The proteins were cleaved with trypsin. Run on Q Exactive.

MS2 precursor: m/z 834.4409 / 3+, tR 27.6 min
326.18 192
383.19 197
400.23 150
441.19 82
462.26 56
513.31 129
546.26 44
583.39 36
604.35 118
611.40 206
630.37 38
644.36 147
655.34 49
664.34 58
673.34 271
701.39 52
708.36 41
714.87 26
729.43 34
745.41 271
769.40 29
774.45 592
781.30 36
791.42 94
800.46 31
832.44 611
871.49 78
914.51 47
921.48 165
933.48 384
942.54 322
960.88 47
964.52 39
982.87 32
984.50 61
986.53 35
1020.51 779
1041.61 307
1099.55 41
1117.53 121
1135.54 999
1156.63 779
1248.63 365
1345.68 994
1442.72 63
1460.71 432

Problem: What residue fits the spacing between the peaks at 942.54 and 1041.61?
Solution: Subtraction gives 99.07, which matches the residue mass of valine (V) (99.07).

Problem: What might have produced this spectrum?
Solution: GLAAKGIYPAVDPLDSTSTMLQPR
Probability correct: 99%
Competing matches: -

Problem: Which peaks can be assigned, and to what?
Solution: 400.23 is y(3); 513.31 is y(4); 644.36 is y(5); 745.41 is y(6); 832.44 is y(7); 933.48 is y(8); 1020.51 is y(9); 1135.54 is y(10); 1248.63 is y(11); 1345.68 is y(12); 673.34 is y(12)^2; 1460.71 is y(13); 611.40 is b(7); 774.45 is b(8); 942.54 is b(10); 1041.61 is b(11); 1156.63 is b(12); 1117.53 is y(10)-H2O; 664.34 is y(12)-H2O^2; 1442.72 is y(13)-H2O; 583.39 is a(7); 383.19 is PAVD internal

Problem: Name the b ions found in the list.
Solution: b7, b8, b10, b11 and b12.

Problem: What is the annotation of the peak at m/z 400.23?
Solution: The identity of the m/z 400.23 peak is y(3): the last 3 residues (QPR), charge 1+.

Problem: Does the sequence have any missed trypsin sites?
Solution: 1 (after K5).